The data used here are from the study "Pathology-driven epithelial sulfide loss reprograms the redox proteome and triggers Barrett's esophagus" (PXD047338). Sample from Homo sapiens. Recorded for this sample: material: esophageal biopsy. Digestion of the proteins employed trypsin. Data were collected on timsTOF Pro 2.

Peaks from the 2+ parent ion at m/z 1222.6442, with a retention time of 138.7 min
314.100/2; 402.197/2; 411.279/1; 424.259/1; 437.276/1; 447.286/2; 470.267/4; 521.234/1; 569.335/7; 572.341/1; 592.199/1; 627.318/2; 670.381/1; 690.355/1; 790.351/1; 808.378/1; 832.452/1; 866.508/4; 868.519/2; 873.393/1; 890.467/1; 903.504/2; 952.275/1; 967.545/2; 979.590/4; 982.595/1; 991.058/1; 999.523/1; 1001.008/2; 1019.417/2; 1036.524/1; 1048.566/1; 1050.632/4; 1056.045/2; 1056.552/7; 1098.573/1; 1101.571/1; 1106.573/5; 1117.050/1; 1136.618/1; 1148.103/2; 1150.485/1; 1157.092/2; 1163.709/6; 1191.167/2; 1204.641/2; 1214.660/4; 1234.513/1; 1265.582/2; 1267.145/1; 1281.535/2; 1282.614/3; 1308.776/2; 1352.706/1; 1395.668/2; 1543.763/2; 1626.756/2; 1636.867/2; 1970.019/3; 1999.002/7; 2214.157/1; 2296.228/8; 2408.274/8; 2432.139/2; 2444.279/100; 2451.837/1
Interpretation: KQNVVPTVLALGSDVDM[Oxidation]DVLTTL [very high, 99%]
Modifications: oxidation on M17
Elemental formula: C106H182N26O37S
Calculated monoisotopic mass: 2443.2880 Da
Share of listed intensity explained: 57%
Backbone bonds with an ion: 11 of 22
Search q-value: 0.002
Protein's organism: Homo sapiens
Peptide ends: one end was not made by the enzyme
Marked peaks: 447.286 = y4, 470.267 = b4, 569.335 = b5, 866.508 = b8, 979.590 = b9, 999.523 = b19²⁺, 1050.632 = b10, 1056.045 = b20²⁺, 1106.573 = b21²⁺, 1148.103 = b22-H2O²⁺, 1157.092 = b22²⁺, 1163.709 = b11, 1636.867 = b16, 2444.279 = prec